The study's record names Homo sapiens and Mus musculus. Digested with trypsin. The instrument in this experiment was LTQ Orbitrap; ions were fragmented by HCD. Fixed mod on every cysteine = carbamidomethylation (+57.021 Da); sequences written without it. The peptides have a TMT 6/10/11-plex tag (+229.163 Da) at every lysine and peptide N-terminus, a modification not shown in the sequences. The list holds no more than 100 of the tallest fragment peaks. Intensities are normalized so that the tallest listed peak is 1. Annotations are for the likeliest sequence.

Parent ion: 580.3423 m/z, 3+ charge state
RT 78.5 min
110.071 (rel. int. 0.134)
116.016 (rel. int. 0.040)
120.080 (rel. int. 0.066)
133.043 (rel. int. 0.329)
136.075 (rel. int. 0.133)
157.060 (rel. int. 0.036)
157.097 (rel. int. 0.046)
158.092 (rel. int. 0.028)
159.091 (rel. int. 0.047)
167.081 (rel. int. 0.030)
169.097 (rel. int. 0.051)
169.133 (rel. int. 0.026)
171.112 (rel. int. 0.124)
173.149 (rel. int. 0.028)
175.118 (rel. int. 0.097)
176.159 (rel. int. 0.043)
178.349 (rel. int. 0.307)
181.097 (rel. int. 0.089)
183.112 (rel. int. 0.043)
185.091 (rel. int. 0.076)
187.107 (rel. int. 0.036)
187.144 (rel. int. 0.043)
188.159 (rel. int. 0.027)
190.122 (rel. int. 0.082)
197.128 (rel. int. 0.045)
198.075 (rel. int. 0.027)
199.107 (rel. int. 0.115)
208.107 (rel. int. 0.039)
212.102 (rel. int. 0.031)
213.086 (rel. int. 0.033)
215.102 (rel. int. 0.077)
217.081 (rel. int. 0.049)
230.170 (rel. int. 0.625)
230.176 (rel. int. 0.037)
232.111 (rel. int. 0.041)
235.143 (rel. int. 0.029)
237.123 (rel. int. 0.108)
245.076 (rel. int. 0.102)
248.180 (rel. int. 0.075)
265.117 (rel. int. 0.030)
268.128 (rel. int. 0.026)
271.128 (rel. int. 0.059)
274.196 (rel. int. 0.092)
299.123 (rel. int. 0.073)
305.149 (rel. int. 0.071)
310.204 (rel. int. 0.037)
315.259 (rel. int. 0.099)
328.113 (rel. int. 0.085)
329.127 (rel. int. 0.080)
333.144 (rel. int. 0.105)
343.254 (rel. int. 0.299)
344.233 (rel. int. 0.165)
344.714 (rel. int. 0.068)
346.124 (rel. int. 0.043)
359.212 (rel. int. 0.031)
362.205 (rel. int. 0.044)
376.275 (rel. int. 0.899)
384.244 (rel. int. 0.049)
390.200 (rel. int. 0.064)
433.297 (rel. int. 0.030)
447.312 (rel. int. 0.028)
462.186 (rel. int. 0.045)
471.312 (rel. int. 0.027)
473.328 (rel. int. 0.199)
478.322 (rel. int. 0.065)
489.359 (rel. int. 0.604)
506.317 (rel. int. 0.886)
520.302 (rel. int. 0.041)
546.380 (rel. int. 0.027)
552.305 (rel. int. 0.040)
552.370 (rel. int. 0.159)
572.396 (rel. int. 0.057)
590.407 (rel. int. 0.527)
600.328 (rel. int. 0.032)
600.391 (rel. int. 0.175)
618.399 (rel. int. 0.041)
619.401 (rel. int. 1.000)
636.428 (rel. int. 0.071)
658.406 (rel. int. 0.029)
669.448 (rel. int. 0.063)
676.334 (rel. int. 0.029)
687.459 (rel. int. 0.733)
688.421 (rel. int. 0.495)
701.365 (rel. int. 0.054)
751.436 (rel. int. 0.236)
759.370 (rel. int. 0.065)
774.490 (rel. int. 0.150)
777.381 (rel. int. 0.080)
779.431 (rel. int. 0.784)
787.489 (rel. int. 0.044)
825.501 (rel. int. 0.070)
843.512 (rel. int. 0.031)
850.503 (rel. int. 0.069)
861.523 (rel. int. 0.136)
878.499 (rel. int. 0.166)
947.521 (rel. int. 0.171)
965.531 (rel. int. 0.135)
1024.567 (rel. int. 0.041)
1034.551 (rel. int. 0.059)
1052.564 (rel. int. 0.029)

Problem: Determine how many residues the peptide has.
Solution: Number of residues: 11.

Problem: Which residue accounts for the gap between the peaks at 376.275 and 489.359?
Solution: The peaks are 113.084 apart, matching leucine or isoleucine (L/I) with residue mass 113.084.

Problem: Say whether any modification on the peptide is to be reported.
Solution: No, nothing to report.

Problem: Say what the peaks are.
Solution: [(376.275, "y1"), (489.359, "y2"), (590.407, "y3"), (687.459, "y4"), (344.233, "y4(2+)"), (774.490, "y5"), (861.523, "y6"), (343.254, "b1"), (506.317, "b2"), (619.401, "b3"), (779.431, "b4"), (878.499, "b5"), (965.531, "b6"), (1052.564, "b7"), (572.396, "y3-H2O"), (669.448, "y4-H2O"), (843.512, "y6-H2O"), (552.305, "y8-NH3(2+)"), (947.521, "b6-H2O"), (1034.551, "b7-H2O"), (315.259, "a1"), (478.322, "a2"), (751.436, "a4"), (850.503, "a5"), (1024.567, "a7"), (157.097, "int(SP-CO)"), (167.081, "int(SP-H2O)"), (169.097, "int(VS-H2O)"), (171.112, "int(PT-CO)"), (181.097, "int(PT-H2O)"), (185.091, "int(SP)"), (187.107, "int(VS)"), (199.107, "int(PT)"), (133.043, "C(cam) immonium"), (136.075, "Y immonium"), (230.170, "cleaved tag")]

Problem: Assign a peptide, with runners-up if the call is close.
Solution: LYLCVSSPTIK (confidence 99%)

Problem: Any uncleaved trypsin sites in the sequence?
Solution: No, none.

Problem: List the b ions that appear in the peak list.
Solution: b1, b2, b3, b4, b5, b6 and b7.